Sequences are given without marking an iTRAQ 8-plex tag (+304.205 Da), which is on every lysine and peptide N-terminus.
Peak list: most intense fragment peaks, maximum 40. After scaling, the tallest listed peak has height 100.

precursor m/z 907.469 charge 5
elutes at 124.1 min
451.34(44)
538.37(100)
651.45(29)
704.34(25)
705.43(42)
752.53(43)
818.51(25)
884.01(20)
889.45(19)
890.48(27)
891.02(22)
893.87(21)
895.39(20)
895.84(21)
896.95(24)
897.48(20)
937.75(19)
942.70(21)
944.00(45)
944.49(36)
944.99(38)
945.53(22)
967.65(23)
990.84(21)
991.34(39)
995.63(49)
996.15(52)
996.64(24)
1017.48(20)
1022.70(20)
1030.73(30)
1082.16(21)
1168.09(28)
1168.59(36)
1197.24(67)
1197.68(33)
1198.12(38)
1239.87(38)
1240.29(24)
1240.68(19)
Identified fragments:
538.37,y2
996.15,y22+++
451.34,y1
752.53,y4
651.45,y3
704.34,b4
Peptide call: VDNALQSGNSQESVTEQDSKDSTYSLSSTLTLSK with an M+1 precursor (outside chance); or VDNALQSGN[Deamidated]SQESVTEQDSKDSTYSLSSTLTLSK (outside chance); or VDNALQSGNSQ[Deamidated]ESVTEQDSKDSTYSLSSTLTLSK (outside chance); or VDN[Deamidated]ALQSGNSQESVTEQDSKDSTYSLSSTLTLSK (outside chance)
Measured neutral mass: 4532.309 Da (M+1 peak)

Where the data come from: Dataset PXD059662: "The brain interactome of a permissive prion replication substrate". Species: Mus musculus. Digestion was done with trypsin. Mass spectrometer: Orbitrap Fusion. Fragmentation method: CID. MS2 resolution: low (0.5 m/z tolerance).